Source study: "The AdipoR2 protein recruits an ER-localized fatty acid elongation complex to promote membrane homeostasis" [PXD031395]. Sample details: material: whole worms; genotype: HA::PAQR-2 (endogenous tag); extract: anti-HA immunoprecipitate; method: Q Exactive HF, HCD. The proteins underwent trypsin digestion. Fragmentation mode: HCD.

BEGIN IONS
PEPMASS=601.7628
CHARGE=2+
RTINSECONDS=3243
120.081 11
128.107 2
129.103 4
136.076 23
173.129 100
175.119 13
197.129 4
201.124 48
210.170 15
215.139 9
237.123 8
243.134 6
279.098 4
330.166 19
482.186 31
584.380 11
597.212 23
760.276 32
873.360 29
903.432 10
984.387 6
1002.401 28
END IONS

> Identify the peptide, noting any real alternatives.
SLELYDSC(+45.99)AR
Conf.: 0.99

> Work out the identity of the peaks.
136.076	Y immonium
173.129	a2
175.119	y1
201.124	b2
215.139	internal-LE-CO
243.134	internal-LE
279.098	internal-YD
330.166	b3
482.186	y4
597.212	y5
760.276	y6
873.360	y7
984.387	y8-H2O
1002.401	y8

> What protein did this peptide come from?
ET module (gfi-1, Q94246, Caenorhabditis elegans), residues 1152 to 1161 (shared; other genes: 1).